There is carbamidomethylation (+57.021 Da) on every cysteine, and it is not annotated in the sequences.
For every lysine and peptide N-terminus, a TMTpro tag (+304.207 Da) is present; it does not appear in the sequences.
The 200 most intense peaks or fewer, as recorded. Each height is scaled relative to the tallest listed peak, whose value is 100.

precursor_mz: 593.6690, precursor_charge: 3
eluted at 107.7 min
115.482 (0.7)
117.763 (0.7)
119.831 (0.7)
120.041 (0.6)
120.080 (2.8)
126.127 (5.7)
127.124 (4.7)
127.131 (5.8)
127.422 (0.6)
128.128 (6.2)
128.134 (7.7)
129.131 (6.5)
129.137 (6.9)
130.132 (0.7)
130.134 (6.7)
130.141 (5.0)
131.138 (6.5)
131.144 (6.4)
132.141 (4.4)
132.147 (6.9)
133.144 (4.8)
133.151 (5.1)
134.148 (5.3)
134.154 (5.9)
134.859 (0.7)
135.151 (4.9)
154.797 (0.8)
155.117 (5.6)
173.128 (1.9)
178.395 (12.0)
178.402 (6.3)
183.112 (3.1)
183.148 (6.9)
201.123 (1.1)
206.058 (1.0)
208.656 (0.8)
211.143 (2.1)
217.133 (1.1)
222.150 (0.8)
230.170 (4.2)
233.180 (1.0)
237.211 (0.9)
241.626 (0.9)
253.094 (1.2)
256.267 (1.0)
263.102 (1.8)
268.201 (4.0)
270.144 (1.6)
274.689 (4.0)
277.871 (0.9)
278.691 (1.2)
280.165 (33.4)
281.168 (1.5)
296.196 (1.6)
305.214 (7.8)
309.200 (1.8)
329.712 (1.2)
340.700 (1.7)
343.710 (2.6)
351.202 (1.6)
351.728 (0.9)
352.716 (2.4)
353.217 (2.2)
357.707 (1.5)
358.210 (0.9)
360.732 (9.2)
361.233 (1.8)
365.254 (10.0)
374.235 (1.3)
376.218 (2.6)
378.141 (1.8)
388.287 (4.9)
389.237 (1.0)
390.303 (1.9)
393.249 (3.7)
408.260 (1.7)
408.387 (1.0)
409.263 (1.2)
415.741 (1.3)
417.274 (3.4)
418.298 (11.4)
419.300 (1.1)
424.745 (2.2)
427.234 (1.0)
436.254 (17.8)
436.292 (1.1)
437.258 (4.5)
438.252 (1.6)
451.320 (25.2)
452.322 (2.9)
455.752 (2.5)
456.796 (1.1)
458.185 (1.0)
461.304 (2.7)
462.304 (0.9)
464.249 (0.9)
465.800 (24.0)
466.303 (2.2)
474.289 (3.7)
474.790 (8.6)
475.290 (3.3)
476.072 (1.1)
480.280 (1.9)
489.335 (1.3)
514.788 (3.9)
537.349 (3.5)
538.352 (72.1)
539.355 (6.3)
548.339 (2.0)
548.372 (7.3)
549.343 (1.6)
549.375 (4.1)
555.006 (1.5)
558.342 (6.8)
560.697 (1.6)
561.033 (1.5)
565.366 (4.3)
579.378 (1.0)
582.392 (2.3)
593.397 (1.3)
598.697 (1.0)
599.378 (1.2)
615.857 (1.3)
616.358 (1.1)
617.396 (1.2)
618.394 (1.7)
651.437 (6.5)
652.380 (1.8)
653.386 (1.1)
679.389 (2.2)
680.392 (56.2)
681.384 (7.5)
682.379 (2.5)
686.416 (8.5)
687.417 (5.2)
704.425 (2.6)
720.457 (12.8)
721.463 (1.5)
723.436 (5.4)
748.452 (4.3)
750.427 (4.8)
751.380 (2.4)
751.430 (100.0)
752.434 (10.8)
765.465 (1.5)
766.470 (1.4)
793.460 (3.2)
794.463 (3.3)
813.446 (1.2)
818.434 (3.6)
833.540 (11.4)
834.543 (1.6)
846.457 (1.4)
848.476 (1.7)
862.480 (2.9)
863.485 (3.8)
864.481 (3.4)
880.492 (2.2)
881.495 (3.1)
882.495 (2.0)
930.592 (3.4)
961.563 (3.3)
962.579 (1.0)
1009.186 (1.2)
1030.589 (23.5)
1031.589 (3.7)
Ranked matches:
#1 LFDAPLS[Phospho]ISK, 0.99
Precursor mass error: -1.4 ppm
Matched intensity: 64%
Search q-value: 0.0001
Stretches of unproven order: none
Fragment ions: 120.080 is immonium F, 126.127 is tag reporter, 127.124 is tag reporter, 127.131 is tag reporter, 128.128 is tag reporter, 128.134 is tag reporter, 129.131 is tag reporter, 129.137 is tag reporter, 130.132 is tag reporter, 130.134 is tag reporter, 130.141 is tag reporter, 131.138 is tag reporter, 131.144 is tag reporter, 132.141 is tag reporter, 132.147 is tag reporter, 133.144 is tag reporter, 133.151 is tag reporter, 134.148 is tag reporter, 134.154 is tag reporter, 135.151 is tag reporter, 173.128 is int(IS-CO), 183.112 is int(IS-H2O), 183.148 is int(PL-CO), 201.123 is int(IS), 211.143 is int(PL), 263.102 is int(FD), 305.214 is tag ion, 360.732 is y4-H3PO4++, 361.233 is y4-H3PO4++ isotope, 378.141 is int(PLS[Phospho]), 390.303 is a1, 417.274 is y5-H3PO4++, 418.298 is b1, 419.300 is b1 isotope, 451.320 is y1, 452.322 is y1 isotope, 465.800 is y6-H3PO4++, 466.303 is y6-H3PO4++ isotope, 514.788 is y6++, 538.352 is y2, 539.355 is y2 isotope, 565.366 is b2, 651.437 is y3, 680.392 is b3, 720.457 is y4-H3PO4, 721.463 is y4-H3PO4 isotope, 723.436 is a4, 751.430 is b4, 752.434 is b4 isotope, 818.434 is y4, 833.540 is y5-H3PO4, 834.543 is y5-H3PO4 isotope, 848.476 is b5, 930.592 is y6-H3PO4, 961.563 is b6, 1030.589 is b7-H3PO4, 1031.589 is b7-H3PO4 isotope

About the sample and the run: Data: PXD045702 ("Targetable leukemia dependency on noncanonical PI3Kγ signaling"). Sample from Homo sapiens. Experimental condition: extract: phosphopeptide enrichment (Fe-NTA). Digestion protease: trypsin. The measurements used Orbitrap Fusion Lumos as the mass spectrometer and HCD for fragmentation.